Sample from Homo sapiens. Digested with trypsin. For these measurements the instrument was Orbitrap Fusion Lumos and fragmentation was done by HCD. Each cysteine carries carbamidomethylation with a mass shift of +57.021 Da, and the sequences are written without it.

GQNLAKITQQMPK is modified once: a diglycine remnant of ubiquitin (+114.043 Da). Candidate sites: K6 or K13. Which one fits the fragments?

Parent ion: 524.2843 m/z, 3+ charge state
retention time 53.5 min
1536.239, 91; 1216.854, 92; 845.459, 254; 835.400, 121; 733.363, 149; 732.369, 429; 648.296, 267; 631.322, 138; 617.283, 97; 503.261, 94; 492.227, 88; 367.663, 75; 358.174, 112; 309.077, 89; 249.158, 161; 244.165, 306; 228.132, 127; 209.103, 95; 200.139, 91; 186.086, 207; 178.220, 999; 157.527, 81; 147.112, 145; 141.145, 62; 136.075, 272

GQNLAK[+114.0429]ITQQMPK, with K6 as the site. y2 at 244.165, y6 at 732.369 and y7 at 845.459 can be matched with the modification on K6, but not with it on K13.

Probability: 0.99
Ions assigned: 147.112 y1 | 186.086 b2 | 244.165 y2 | 358.174 y3-NH3 | 503.261 y4 | 631.322 y5 | 732.369 y6 | 845.459 y7